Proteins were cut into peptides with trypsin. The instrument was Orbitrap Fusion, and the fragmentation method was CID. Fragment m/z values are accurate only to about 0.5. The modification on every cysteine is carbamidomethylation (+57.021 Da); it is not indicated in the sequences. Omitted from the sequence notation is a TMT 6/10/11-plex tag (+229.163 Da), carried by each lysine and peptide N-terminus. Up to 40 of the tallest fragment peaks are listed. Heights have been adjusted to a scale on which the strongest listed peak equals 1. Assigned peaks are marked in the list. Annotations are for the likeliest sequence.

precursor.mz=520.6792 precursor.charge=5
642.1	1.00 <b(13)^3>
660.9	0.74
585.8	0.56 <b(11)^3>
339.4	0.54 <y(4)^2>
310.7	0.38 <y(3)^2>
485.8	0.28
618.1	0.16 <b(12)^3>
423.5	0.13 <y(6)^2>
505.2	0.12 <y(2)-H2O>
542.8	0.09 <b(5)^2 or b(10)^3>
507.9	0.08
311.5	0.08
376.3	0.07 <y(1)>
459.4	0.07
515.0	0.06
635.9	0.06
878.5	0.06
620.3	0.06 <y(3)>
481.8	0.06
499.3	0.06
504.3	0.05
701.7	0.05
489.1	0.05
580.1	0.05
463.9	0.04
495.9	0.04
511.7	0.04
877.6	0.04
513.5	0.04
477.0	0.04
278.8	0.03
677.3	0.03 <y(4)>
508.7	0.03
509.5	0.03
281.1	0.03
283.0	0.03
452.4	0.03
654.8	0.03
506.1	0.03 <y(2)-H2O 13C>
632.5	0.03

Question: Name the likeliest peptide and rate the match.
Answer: KRPDEVPDDDEPAGPM[Oxidation]K
ID confidence: fairly confident, 90%
Close rivals: none in contention

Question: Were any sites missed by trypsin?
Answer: Yes, 1: after K1.